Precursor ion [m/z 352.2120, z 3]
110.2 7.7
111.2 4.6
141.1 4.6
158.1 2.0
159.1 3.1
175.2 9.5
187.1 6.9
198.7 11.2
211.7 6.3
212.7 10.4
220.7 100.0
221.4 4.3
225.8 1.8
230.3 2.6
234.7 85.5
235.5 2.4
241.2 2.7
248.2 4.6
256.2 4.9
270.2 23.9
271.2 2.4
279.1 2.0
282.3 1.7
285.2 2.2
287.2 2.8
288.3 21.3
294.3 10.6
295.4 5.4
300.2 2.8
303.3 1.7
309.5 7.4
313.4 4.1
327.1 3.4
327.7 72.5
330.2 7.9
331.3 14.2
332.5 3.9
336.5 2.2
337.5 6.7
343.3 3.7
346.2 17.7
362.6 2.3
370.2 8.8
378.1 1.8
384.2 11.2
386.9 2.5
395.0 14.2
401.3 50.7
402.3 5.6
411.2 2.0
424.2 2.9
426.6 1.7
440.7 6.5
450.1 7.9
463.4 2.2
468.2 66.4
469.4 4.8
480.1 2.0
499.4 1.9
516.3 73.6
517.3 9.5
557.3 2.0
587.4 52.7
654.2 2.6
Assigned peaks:
* 110.2 = H immonium
* 175.2 = y1
* 234.7 = b2²⁺
* 270.2 = y2-H2O or b3²⁺
* 288.3 = y2
* 294.3 = y5²⁺
* 327.7 = b4²⁺
* 331.3 = b1
* 346.2 = p-H2O³⁺
* 384.2 = b5²⁺ or y3-NH3
* 401.3 = y3
* 402.3 = y3 iso1
* 468.2 = b2
* 469.4 = b2 iso1
* 516.3 = y4
* 517.3 = y4 iso1
* 587.4 = y5
Shortlist: {"[TMT6plex]-THADILR": 0.99}
Mods: a TMT 6/10/11-plex tag on the N-terminus; Intensity explained: 65%; Bonds covered: 6 of 6; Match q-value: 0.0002; Precursor neutral mass: 1053.614 Da; Order not fixed by the main ion series: none

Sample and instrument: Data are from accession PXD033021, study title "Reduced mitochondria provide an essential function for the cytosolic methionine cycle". The sample originates from Paratrimastix pyriformis. Sample details: material: cells; tmt channels: differential centrifugation subcellular fractions (LOPIT). Digestion protease: trypsin. Data were collected with CID fragmentation on Orbitrap Fusion. The fragment scans are low resolution (about ±0.5 m/z).